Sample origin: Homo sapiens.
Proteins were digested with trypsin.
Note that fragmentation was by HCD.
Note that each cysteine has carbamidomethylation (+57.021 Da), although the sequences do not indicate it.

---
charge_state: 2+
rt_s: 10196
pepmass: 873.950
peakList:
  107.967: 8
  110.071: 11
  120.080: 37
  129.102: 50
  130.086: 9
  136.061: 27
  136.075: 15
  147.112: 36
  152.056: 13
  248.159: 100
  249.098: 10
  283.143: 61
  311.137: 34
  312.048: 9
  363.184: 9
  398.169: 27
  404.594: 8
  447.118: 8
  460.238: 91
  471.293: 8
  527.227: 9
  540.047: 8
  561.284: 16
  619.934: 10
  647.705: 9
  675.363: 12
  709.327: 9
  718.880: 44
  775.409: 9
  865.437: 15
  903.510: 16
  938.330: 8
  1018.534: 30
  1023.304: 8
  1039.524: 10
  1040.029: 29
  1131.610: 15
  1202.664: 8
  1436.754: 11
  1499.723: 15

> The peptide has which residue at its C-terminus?
Lysine, K.

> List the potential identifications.
FYSFALDKTITPDTK
Match confidence: confident

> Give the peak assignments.
immonium F 120.08, y1-18 129.10, y1-17 130.09, immonium Y 136.08, y1 147.11, y2 248.16, a2 283.14, b2 311.14, y3 363.18, b3 398.17, y4 460.24, b4-18 527.23, y5 561.28, y12(2+) 675.36, y13(2+) 718.88, y7 775.41, p-17(2+) 865.44, y8 903.51, y9 1018.53, y10 1131.61, y11 1202.66, y13 1436.75, b13 1499.72